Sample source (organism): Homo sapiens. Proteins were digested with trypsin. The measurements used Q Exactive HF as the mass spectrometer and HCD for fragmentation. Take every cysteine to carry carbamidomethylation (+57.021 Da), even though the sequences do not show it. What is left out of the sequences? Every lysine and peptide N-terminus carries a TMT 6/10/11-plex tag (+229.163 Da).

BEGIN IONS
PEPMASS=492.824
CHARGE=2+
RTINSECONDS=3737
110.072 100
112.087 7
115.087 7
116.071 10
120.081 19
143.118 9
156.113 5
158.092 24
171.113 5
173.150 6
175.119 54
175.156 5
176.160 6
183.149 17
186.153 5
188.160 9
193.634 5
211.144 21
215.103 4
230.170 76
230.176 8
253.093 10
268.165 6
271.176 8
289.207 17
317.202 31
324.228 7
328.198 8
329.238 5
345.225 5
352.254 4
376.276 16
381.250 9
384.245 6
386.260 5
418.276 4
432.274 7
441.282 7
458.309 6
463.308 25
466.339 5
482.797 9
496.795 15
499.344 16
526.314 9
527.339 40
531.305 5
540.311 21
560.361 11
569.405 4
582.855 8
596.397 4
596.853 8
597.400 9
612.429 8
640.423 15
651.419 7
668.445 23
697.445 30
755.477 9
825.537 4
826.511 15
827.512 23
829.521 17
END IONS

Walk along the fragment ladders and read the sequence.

Neutral precursor mass: 983.633 Da, from m/z 492.824 at charge 2+.

Here is the y series, read from the C-terminus and starting from water plus a proton (19.018):
y1 175.119: +156.101 = R
y3 345.225: +170.106 = a gap that could be A + V, or G + L/I
y4 458.309: +113.084 = L/I
y6 668.445: +210.136 = a gap that could be L/I + P
From: last y ion; to: whole peptide (MH+); difference: 316.20 = S with the terminal +229.16

From a start of one proton (1.007), the b ions read from the N-terminal end:
b1 317.202: +316.195 = S with the terminal +229.16
b3 527.339: +210.137 = a gap that could be L/I + P
b4 640.423: +113.084 = L/I
b5 697.445: +57.022 = G
From the final b ion to the full peptide (MH+, water subtracted): 269.19 = a gap that could be L/I + R

Between the cleavages of b 697.445 and y 175.119, by the precursor mass: 113.08 = L/I

Putting the steps together: S<gap 210.137>LGLR. This is not a full sequence. L stands for leucine or isoleucine, which have the same mass.

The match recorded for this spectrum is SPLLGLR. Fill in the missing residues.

The gap of 210.137 is PL, calculated 210.137.
Calculated mass 983.633 Da; observed 983.633 Da.

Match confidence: 98%
Ion assignments: 175.12: y1, 345.23: y3, 458.31: y4, 668.45: y6, 317.20: b1, 527.34: b3, 640.42: b4, 697.45: b5, 158.09: y1-NH3, 271.18: y2-NH3, 328.20: y3-NH3, 441.28: y4-NH3, 651.42: y6-NH3, 289.21: a1, 386.26: a2, 499.34: a3, 612.43: a4, 324.23: int(PLL), 381.25: int(PLLG), 112.09: imm(R-NH3), 230.17: tag ion